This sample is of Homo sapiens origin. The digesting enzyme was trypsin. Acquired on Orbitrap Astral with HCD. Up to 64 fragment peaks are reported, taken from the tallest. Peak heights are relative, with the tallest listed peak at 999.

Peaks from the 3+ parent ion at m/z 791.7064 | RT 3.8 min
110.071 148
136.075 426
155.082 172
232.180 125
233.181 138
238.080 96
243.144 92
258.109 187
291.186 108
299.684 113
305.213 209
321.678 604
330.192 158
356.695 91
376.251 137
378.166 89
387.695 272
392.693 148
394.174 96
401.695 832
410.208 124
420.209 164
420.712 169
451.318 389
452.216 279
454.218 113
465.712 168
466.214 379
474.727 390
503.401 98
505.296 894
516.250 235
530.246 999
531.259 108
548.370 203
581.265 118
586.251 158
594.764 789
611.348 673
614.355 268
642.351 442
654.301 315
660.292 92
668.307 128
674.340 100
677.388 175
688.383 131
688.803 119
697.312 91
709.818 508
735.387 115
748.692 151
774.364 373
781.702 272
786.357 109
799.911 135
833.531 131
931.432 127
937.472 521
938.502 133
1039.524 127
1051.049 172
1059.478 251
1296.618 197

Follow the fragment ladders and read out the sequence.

Precursor (3+) at m/z 791.7064: neutral mass 2372.097 Da.

y series read C-terminus first; origin at water plus a proton (19.018):
y1 451.318: +432.300 = K(+304.21)
y2 611.348: +160.030 = C(+57.02)
y4 937.472: +326.124 = a mass that would fit Y + Y
Difference between MH+ and the last y ion: 1435.63 = a gap, left open

b series, N-terminal end first, starting from the mass of a proton (1.007):
b1 376.251: +375.244 = A with the terminal +304.21
b2 505.296: +129.045 = E
b3 642.351: +137.055 = H
b5 931.432: +289.081 = a gap (could be C(+57.02) + E, in either order)
b6 1059.478: +128.046 = Q

From b 1059.478, y 937.472 and the neutral mass: 377.16 = a gap, left open

Reading, N- to C-terminus: (tmtpro)-AEH<gap 289.081>Q<gap 377.16><gap 326.124>C(cam)K(tmtpro) (unresolved stretches are given as masses).

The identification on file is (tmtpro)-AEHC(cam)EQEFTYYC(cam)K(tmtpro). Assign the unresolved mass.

289.081 = C(cam)E (calculated 289.073)
377.16 = EFT (calculated 377.159)
326.124 = YY (calculated 326.127)
Total: 2372.106 Da calculated, 2372.097 Da from the precursor.

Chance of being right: 99%
Explained peaks: y_1 at 451.318; y_2 at 611.348; y_4 at 937.472; y_9²⁺ at 786.357; b_1 at 376.251; b_2 at 505.296; b_3 at 642.351; b_3²⁺ at 321.678; b_4²⁺ at 401.695; b_5 at 931.432; b_5²⁺ at 466.214; b_6 at 1059.478; b_6²⁺ at 530.246; b_7²⁺ at 594.764; b_8²⁺ at 668.307; y_7-H2O at 1296.618; b_4-H2O²⁺ at 392.693; b_7-NH3²⁺ at 586.251; b_9-H2O²⁺ at 709.818; a_3 at 614.355; int EQ at 258.109; int EFT at 378.166; imm(H) at 110.071; imm(Y) at 136.075; cleaved tag at 305.213